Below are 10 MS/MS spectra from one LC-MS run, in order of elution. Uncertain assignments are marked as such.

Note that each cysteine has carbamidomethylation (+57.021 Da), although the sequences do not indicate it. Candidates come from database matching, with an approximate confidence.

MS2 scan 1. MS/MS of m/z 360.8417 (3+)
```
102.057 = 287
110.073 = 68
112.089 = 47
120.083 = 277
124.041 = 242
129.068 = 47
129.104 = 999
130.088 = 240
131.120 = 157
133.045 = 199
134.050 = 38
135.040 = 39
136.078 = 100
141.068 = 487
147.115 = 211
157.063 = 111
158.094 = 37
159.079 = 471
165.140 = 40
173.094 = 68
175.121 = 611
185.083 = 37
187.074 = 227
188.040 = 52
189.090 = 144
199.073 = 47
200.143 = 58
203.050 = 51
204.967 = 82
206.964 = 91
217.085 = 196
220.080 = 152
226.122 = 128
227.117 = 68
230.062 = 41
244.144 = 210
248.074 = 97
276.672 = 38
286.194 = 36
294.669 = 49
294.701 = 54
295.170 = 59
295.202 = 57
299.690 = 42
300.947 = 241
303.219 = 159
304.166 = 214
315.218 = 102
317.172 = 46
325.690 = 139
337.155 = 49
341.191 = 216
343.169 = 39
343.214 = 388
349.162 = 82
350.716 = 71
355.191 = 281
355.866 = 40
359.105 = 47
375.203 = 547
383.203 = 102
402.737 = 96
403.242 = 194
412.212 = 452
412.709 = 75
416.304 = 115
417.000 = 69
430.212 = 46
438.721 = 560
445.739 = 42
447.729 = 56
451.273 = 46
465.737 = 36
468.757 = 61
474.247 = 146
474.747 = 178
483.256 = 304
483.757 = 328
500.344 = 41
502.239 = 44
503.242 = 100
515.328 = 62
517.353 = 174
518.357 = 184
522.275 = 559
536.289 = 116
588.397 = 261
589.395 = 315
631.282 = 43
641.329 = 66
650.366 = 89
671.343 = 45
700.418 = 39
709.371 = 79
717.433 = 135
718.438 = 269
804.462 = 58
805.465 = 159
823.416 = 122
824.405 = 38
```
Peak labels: 175.121 -> y1 +R, 304.166 -> y2 +E, 375.203 -> y3 +A, 522.275 -> y4 +F, 650.366 -> y5 +K, 325.690 -> y5^2+, 383.203 -> y6^2+ +D, 447.729 -> y7^2+ +E, 187.074 -> b2 +GE, 158.094 -> y1-17, 317.172 -> y5-17^2+, 438.721 -> y7-18^2+, 503.242 -> y8-18^2+, 159.079 -> a2, 102.057 -> imm E, 112.089 -> imm R-17, 120.083 -> imm F
Assignment: GEEDKFAER (prob. 99%)

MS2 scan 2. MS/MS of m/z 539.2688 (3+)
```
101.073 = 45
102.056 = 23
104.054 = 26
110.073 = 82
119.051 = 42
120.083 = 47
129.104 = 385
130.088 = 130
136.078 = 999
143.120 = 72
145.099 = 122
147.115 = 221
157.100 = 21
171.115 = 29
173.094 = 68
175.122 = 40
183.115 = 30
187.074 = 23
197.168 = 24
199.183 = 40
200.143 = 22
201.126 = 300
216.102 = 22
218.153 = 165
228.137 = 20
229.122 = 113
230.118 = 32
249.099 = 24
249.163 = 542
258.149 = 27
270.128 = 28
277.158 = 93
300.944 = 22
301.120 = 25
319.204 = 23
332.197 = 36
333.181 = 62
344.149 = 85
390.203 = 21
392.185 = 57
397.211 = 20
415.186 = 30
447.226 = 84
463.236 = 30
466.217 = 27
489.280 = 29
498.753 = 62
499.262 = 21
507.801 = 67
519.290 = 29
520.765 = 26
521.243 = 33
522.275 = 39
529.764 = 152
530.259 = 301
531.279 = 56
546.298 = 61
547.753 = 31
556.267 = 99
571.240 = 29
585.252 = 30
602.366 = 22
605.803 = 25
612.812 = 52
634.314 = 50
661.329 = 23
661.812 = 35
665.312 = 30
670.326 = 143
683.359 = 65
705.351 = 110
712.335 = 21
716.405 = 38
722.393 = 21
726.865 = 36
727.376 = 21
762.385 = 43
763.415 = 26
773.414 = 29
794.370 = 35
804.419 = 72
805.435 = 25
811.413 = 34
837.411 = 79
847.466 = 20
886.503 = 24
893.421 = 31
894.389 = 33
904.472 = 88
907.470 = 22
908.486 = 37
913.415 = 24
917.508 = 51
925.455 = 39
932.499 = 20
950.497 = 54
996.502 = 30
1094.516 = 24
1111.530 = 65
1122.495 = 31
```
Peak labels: 147.115 -> y1 +K, 218.153 -> y2 +A, 333.181 -> y3 +N[+0.9840], 447.226 -> y4 +N, 546.298 -> y5 +V, 683.359 -> y6 +H, 811.413 -> y7 +Q, 925.455 -> y8 +N, 463.236 -> y8^2+, 996.502 -> y9 +A, 498.753 -> y9^2+, 1111.530 -> y10 +D, 556.267 -> y10^2+, 612.812 -> y11^2+ +I, 670.326 -> y12^2+ +D, 726.865 -> y13^2+ +L, 277.158 -> b2 +YL, 392.185 -> b3 +D, 129.104 -> y1-18, 130.088 -> y1-17, 200.143 -> y2-18, 201.126 -> y2-17, 1094.516 -> y10-17, 547.753 -> y10-17^2+, 661.329 -> y12-18^2+, 661.812 -> y12-17^2+, 249.163 -> a2, 187.074 -> DA internal, 229.122 -> LD internal, 301.120 -> DAN internal, 344.149 -> DID internal, 415.186 -> DIDA internal, 101.073 -> imm Q, 110.073 -> imm H, 136.078 -> imm Y
Assignment: YLDIDANQHVNN[+0.9840]AK (prob. 90%); else YLDIDANQHVN[+0.9840]NAK (prob. 10%)

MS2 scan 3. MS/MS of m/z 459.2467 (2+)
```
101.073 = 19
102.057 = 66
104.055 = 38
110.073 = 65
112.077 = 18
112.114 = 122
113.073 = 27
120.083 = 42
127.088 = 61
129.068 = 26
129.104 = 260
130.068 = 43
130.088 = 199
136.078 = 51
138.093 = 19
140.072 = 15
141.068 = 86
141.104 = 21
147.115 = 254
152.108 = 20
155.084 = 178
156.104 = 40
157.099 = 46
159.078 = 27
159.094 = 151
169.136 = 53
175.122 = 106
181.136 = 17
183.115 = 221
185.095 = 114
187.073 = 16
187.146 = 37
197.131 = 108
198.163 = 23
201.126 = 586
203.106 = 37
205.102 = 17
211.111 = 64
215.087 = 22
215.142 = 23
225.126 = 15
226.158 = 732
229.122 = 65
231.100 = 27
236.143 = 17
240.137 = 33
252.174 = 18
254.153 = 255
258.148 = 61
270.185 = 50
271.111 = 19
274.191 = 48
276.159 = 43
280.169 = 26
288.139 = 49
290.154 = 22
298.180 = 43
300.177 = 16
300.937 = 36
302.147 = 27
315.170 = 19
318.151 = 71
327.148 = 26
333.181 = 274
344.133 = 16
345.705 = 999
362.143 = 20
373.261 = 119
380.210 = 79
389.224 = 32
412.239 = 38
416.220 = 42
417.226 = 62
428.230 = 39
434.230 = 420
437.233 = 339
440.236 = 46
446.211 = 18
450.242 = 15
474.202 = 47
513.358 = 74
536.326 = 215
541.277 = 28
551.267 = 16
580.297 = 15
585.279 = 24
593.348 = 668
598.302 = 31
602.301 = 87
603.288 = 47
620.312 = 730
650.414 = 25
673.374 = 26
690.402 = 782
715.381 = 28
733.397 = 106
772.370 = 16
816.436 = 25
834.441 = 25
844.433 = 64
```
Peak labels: 147.115 -> y1 +K, 276.159 -> y2 +E, 333.181 -> y3 +G, 434.230 -> y4 +T, 620.312 -> y5 +W, 733.397 -> y6 +I, 834.441 -> y7 +T, 185.095 -> b2 +T[-18.0106]T, 298.180 -> b3 +I, 129.104 -> y1-18, 130.088 -> y1-17, 258.148 -> y2-18, 315.170 -> y3-18, 416.220 -> y4-18, 602.301 -> y5-18, 603.288 -> y5-17, 302.147 -> y5-17^2+, 715.381 -> y6-18, 816.436 -> y7-18, 280.169 -> b3-18, 157.099 -> a2, 270.185 -> a3, 450.242 -> precursor-18^2+, 474.202 -> WTGE internal, 102.057 -> imm E, 159.094 -> imm W
Assignment: T[-18.0106]TIWTGEK (prob. 45%); else TT[-18.0106]IWTGEK (prob. 40%)

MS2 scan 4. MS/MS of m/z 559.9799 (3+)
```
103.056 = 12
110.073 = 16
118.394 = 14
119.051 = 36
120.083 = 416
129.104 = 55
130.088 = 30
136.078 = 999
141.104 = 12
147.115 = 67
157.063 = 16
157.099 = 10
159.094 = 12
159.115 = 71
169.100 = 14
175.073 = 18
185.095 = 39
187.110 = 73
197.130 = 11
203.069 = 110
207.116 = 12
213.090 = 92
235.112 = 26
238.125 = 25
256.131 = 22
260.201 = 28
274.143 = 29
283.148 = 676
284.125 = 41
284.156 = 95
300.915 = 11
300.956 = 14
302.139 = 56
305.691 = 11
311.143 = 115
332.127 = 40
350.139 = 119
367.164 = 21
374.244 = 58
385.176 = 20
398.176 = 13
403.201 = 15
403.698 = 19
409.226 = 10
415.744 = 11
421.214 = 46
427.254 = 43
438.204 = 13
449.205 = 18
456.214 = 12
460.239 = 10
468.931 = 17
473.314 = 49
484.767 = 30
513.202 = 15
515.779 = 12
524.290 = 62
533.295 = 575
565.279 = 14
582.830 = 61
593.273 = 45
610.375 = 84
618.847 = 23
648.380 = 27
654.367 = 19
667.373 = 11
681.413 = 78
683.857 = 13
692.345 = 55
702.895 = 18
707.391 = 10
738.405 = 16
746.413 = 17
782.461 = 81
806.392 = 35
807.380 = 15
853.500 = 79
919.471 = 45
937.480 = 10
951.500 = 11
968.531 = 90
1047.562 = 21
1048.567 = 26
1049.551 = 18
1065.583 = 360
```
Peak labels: 667.373 -> y5, 738.405 -> y6 +A, 618.847 -> y12^2+, 654.367 -> y13^2+ +A, 702.895 -> y14^2+ +P, 468.931 -> y14^3+, 746.413 -> y15^2+ +S, 187.110 -> b2 +SV, 274.143 -> b3 +S, 1048.567 -> y10-18, 1049.551 -> y10-17, 169.100 -> b2-18, 256.131 -> b3-18, 159.115 -> a2, 110.073 -> imm H
Assignment: SVSPAGISGALANHQIR (prob. 70%)

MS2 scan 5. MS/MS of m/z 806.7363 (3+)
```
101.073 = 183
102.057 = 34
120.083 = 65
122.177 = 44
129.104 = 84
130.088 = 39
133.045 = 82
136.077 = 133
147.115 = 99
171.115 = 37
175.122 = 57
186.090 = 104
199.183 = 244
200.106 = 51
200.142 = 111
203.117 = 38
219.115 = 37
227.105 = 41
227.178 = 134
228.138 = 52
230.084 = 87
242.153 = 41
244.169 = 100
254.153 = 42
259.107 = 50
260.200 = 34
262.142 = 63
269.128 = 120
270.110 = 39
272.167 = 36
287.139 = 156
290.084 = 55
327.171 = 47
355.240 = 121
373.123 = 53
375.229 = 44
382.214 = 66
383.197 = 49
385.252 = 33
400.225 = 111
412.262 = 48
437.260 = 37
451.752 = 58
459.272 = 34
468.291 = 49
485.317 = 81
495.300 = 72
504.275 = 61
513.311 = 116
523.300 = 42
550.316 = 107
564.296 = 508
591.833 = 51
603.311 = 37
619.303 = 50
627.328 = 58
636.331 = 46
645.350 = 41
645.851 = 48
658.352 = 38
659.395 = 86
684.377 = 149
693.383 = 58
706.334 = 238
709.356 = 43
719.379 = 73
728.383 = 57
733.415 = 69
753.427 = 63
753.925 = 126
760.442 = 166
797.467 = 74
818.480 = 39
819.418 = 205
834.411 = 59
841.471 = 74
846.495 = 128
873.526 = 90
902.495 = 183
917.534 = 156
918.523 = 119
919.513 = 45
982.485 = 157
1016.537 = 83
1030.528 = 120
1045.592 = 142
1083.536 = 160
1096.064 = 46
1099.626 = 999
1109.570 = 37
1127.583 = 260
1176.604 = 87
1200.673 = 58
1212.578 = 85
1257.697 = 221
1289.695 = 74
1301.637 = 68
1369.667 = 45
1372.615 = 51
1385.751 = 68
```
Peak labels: 147.115 -> y1 +K, 262.142 -> y2 +D, 375.229 -> y3 +L, 504.275 -> y4 +E, 619.303 -> y5 +D, 706.334 -> y6 +S, 819.418 -> y7 +L, 982.485 -> y8 +Y, 1083.536 -> y9 +T, 1212.578 -> y10 +E, 1372.615 -> y11 +C, 437.260 -> b4, 733.415 -> b7 +PQA, 846.495 -> b8 +L, 917.534 -> b9 +A, 459.272 -> b9^2+, 1045.592 -> b10 +Q, 523.300 -> b10^2+, 603.311 -> b11^2+ +C, 129.104 -> y1-18, 130.088 -> y1-17, 645.350 -> b6-17, 709.356 -> b13-18^2+, 101.073 -> imm Q, 102.057 -> imm E, 133.045 -> imm C(cam), 136.077 -> imm Y
Assignment: VLSHPQALAQCETYLSDELDK at M+1 (prob. 99%)

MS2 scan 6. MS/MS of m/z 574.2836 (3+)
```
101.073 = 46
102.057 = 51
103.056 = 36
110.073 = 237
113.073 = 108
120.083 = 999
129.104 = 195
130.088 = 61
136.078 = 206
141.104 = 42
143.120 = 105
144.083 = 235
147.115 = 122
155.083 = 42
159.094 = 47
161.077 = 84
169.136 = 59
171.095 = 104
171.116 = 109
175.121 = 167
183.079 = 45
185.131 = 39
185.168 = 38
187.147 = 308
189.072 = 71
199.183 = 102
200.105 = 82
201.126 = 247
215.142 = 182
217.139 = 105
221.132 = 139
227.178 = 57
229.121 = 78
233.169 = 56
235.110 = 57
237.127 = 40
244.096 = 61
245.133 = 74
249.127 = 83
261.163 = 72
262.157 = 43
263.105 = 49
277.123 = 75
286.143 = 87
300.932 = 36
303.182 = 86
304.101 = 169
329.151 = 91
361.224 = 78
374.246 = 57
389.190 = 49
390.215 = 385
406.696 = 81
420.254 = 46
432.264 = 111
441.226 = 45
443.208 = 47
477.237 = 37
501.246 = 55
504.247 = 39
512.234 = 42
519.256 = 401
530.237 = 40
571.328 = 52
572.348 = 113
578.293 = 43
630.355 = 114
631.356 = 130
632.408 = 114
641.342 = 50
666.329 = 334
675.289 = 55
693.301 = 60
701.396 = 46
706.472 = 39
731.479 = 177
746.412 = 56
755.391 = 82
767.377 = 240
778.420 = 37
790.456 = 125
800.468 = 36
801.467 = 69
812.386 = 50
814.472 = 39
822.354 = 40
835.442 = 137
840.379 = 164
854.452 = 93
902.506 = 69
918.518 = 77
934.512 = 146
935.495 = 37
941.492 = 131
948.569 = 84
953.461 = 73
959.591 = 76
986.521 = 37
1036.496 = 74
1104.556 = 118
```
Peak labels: 175.121 -> y1 +R, 303.182 -> y3 +GA, 390.215 -> y4 +S, 519.256 -> y5 +E, 666.329 -> y6 +F, 767.377 -> y7 +T, 443.208 -> b4, 530.237 -> b5 +S, 693.301 -> b6 +Y, 840.379 -> b7 +F, 953.461 -> b8 +L, 477.237 -> b8^2+, 501.246 -> y5-18, 512.234 -> b5-18, 675.289 -> b6-18, 822.354 -> b7-18, 1036.496 -> b9-18, 812.386 -> a7, 102.057 -> imm E, 110.073 -> imm H, 120.083 -> imm F, 136.078 -> imm Y
Assignment: TGFHSYFLTFESGAR at M+1 (prob. 99%)

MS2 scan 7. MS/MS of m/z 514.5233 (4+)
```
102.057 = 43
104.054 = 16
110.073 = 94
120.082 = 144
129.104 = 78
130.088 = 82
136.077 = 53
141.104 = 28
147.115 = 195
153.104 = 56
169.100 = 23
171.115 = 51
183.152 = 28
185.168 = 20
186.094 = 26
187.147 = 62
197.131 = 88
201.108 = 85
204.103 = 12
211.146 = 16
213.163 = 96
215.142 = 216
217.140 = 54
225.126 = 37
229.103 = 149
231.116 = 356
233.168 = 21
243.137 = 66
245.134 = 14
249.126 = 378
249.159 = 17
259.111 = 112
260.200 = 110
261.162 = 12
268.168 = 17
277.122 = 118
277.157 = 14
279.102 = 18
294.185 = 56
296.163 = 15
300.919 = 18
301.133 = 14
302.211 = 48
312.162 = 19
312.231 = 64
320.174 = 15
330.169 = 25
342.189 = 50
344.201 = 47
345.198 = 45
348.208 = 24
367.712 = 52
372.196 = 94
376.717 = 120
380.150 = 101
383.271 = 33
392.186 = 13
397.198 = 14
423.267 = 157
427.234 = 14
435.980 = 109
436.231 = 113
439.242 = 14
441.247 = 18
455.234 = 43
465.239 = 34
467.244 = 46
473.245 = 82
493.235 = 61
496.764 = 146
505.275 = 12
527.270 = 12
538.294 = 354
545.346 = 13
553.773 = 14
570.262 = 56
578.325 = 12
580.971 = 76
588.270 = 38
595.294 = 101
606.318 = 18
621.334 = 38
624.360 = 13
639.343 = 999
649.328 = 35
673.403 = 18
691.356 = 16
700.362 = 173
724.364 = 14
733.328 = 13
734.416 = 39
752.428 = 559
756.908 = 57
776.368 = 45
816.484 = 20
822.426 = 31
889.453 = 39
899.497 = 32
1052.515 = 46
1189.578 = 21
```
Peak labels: 147.115 -> y1 +K, 294.185 -> y2 +F, 776.368 -> y6, 889.453 -> y7 +L, 1052.515 -> y8 +Y, 1189.578 -> y9 +H, 595.294 -> y9^2+, 397.198 -> y9^3+, 700.362 -> y11^2+ +PI, 467.244 -> y11^3+, 756.908 -> y12^2+ +I, 822.426 -> y13^2+ +M, 580.971 -> y14^3+ +P, 435.980 -> y14^4+, 243.137 -> b2 +EL, 129.104 -> y1-18, 130.088 -> y1-17, 277.157 -> y2-17, 691.356 -> y11-18^2+, 225.126 -> b2-18, 296.163 -> b3-18, 102.057 -> a1, 215.142 -> a2, 342.189 -> PMI internal, 348.208 -> PIH internal, 439.242 -> PMIP internal, 624.360 -> PIHYL internal, 104.054 -> imm M, 110.073 -> imm H, 120.082 -> imm F, 136.077 -> imm Y, 436.231 -> y14^4+ iso1
Assignment: ELAPMIPIHYLSHEEFK at M+1 (prob. 99%)

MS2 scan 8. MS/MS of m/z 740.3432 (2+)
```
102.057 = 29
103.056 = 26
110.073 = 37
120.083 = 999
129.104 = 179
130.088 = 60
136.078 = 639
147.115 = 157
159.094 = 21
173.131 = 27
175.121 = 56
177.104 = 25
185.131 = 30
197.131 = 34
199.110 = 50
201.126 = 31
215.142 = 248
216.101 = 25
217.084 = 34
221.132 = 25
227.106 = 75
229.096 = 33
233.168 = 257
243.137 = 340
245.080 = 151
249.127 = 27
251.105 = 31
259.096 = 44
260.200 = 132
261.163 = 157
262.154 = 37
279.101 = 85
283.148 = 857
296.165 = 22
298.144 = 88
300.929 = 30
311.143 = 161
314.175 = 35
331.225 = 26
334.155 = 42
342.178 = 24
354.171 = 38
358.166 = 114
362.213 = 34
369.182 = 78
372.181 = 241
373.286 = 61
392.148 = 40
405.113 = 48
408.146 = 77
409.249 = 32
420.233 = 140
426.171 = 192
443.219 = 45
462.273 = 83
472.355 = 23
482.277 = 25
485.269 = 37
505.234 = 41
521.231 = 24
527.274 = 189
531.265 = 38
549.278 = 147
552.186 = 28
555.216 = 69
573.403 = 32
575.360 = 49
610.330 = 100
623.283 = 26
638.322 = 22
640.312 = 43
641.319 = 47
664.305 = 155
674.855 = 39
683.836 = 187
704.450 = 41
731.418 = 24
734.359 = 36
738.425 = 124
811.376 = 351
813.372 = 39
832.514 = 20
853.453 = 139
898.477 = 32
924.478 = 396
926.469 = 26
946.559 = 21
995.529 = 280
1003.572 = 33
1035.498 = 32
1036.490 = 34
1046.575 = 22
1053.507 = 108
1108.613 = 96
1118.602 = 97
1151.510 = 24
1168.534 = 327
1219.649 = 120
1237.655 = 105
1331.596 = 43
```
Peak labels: 147.115 -> y1 +K, 260.200 -> y2 +L, 420.233 -> y3 +C, 549.278 -> y4 +E, 664.305 -> y5 +D, 811.376 -> y6 +F, 1053.507 -> y8 +EL, 1168.534 -> y9 +D, 1331.596 -> y10 +Y, 311.143 -> b2 +FY, 426.171 -> b3 +D, 555.216 -> b4 +E, 129.104 -> y1-18, 130.088 -> y1-17, 531.265 -> y4-18, 1035.498 -> y8-18, 1151.510 -> y9-17, 283.148 -> a2, 215.142 -> EL-28 internal, 217.084 -> DE-28 internal, 233.168 -> LF-28 internal, 243.137 -> EL internal, 245.080 -> DE internal, 251.105 -> YD-28 internal, 261.163 -> LF internal, 279.101 -> YD internal, 358.166 -> DEL internal, 392.148 -> FDE internal, 405.113 -> DEC internal, 408.146 -> YDE internal, 505.234 -> DELF internal, 521.231 -> YDEL internal, 552.186 -> FDEC internal, 102.057 -> imm E, 120.083 -> imm F, 136.078 -> imm Y
Assignment: FYDELFDECLK at M+1 (prob. 99%)

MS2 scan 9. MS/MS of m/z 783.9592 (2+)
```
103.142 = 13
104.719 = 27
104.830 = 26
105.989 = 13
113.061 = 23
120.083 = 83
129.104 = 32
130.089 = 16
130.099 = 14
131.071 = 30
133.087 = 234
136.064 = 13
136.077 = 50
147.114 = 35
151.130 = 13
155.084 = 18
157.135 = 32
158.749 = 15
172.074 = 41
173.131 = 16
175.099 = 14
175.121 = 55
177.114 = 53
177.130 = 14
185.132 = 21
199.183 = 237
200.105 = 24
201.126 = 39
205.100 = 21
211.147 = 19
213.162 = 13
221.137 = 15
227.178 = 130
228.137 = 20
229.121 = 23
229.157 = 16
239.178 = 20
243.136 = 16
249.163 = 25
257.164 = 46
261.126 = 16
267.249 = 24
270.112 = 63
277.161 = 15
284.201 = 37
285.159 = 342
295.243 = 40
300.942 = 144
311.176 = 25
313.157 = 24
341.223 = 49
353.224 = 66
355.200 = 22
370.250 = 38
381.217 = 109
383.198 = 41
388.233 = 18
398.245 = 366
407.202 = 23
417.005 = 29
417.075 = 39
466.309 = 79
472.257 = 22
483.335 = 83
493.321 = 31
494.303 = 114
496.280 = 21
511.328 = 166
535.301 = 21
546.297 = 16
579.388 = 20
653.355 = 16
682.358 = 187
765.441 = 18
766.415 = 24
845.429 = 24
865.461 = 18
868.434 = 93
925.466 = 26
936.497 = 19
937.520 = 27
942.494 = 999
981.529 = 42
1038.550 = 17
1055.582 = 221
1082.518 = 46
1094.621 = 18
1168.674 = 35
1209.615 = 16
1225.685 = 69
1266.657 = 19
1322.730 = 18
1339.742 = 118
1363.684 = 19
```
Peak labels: 175.121 -> y1 +R, 388.233 -> y4 +GGV, 535.301 -> y5 +F, 845.429 -> y7 +YF, 942.494 -> y8 +P, 1055.582 -> y9 +I, 1168.674 -> y10 +L, 1225.685 -> y11 +G, 1339.742 -> y12 +N, 227.178 -> b2 +II, 341.223 -> b3 +N, 398.245 -> b4 +G, 511.328 -> b5 +L, 257.164 -> y2-17, 925.466 -> y8-17, 1038.550 -> y9-17, 1322.730 -> y12-17, 381.217 -> b4-17, 493.321 -> b5-18, 494.303 -> b5-17, 199.183 -> a2, 370.250 -> a4, 483.335 -> a5, 172.074 -> NG internal, 205.100 -> FG internal, 211.147 -> IP internal, 228.137 -> IN internal, 261.126 -> PY internal, 284.201 -> GLI internal, 285.159 -> ING internal, 120.083 -> imm F, 136.077 -> imm Y
Assignment: IINGLIPYFFGGVR at M+1 (prob. 99%)

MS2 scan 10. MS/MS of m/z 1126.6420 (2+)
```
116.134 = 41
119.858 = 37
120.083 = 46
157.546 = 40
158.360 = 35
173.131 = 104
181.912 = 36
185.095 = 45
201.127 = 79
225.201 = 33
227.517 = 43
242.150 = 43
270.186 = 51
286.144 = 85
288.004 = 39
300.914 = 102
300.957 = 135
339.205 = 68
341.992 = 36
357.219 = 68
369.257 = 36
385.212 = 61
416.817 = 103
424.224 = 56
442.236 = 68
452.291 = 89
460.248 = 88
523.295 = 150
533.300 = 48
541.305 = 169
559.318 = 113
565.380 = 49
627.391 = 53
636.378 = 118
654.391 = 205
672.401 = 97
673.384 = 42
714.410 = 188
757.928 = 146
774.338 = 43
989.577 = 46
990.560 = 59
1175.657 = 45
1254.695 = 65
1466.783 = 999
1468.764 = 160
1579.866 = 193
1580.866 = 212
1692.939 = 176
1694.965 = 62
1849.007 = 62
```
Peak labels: 1254.695 -> y11, 1466.783 -> y13 +PD, 1579.866 -> y14 +I, 1692.939 -> y15 +I, 1849.007 -> y17 +GV, 460.248 -> b5, 559.318 -> b6 +V, 672.401 -> b7 +I, 185.095 -> b2-18, 286.144 -> b3-18, 385.212 -> b4-18, 442.236 -> b5-18, 541.305 -> b6-18, 654.391 -> b7-18, 173.131 -> TV-28 internal, 201.127 -> TV internal, 270.186 -> GVI internal, 357.219 -> TVGV internal, 369.257 -> VGVI internal, 120.083 -> imm F, 1580.866 -> y14 iso1
Assignment: TTTVGVIIPDVTNLYFASLAR at M+1 (prob. 90%)

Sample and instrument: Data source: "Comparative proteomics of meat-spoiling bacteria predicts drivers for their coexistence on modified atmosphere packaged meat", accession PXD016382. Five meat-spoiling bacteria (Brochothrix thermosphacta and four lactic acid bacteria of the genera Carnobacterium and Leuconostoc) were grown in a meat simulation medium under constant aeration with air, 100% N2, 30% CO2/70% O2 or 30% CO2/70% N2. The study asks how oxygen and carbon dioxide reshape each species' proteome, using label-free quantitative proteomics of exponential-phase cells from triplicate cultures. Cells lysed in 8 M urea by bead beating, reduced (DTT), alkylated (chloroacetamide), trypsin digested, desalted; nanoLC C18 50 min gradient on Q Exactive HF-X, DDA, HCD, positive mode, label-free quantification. Sample details: material: bacterial cells; medium: meat simulation medium; time: exponential growth phase. The enzyme used for digestion was trypsin. Mass spectrometer: Q Exactive HF-X. Fragmentation method: HCD.